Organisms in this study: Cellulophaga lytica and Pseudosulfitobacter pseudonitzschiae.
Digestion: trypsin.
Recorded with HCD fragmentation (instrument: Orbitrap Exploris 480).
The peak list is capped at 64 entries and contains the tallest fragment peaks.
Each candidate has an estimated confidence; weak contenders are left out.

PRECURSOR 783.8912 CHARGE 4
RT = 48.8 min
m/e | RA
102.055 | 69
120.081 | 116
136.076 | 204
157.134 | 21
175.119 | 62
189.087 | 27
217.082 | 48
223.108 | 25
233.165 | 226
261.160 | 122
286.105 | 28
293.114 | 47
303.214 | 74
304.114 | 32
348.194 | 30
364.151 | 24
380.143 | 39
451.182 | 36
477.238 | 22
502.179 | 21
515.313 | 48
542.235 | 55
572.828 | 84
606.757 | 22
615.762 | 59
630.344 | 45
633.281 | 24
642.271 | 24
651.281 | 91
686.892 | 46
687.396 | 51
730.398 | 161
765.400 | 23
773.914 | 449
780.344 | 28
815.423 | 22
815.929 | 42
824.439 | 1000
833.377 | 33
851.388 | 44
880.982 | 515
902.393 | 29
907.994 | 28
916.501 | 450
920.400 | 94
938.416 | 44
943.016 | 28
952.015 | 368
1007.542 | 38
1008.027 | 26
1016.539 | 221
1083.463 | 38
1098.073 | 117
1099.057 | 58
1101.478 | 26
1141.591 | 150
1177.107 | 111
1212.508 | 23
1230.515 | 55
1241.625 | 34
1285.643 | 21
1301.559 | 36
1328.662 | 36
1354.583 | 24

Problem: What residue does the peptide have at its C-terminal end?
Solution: Residue: arginine (R).

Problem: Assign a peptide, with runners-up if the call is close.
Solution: LFSESSEASYEAAITSSIDDLSRQLEKR
Assignment confidence: secure

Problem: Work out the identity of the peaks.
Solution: 175.119 y1 +R | 303.214 y2 +K | 515.313 y8^2 | 572.828 y9^2 +D | 630.344 y10^2 +D | 730.398 y12^2 +SI | 773.914 y13^2 +S | 824.439 y14^2 +T | 880.982 y15^2 +I | 916.501 y16^2 +A | 952.015 y17^2 +A | 1016.539 y18^2 +E | 1098.073 y19^2 +Y | 1141.591 y20^2 +S | 1177.107 y21^2 +A | 1241.625 y22^2 +E | 1328.662 y24^2 +SS | 261.160 b2 +LF | 348.194 b3 +S | 477.238 b4 +E | 780.344 b7 +SSE | 851.388 b8 +A | 938.416 b9 +S | 1101.478 b10 +Y | 1230.515 b11 +E | 1301.559 b12 +A | 765.400 y13-NH3^2 | 815.929 y14-NH3^2 | 907.994 y16-NH3^2 | 943.016 y17-H2O^2 | 1007.542 y18-H2O^2 | 1008.027 y18-NH3^2 | 833.377 b8-H2O | 920.400 b9-H2O | 1083.463 b10-H2O | 1212.508 b11-H2O | 1354.583 b13-H2O | 233.165 a2 | 189.087 internal TS | 217.082 internal SE | 286.105 internal SES-H2O | 293.114 internal YE | 304.114 internal SES | 364.151 internal FSE | 451.182 internal FSES | 102.055 E immonium | 120.081 F immonium | 136.076 Y immonium

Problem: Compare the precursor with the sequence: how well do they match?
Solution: We calculate m/z 783.8887, so the error is +3.1 ppm.

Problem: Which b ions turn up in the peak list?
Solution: b2, b3, b4, b7, b8, b9, b10, b11 and b12.

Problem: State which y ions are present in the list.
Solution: y1, y2, y8, y9, y10, y12, y13, y14, y15, y16, y17, y18, y19, y20, y21, y22 and y24.